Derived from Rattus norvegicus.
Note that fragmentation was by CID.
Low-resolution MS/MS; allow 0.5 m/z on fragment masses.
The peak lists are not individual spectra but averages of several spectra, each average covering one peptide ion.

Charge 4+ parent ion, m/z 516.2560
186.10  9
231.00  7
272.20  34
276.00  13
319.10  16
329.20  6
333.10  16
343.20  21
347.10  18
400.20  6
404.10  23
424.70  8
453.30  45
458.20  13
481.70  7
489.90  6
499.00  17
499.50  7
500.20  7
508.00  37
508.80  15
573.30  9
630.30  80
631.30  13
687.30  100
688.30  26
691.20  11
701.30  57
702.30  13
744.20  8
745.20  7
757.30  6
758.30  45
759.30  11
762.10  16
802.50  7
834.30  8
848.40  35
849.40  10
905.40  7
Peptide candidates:
1. LVCDNGSGLVKAGFAGDDAPR (0.99)
Modifications: none | Elemental formula: C87H140N26O30S | Backbone bonds with an ion: 9 of 20
Annotation:
272.20  y2
343.20  y3
424.70  y8 2+
453.30  y9 2+
458.20  y4
573.30  y5
630.30  y6
631.30  y6 isotope
687.30  y14 2+
701.30  y7
702.30  y7 isotope
848.40  y8
849.40  y8 isotope
905.40  y9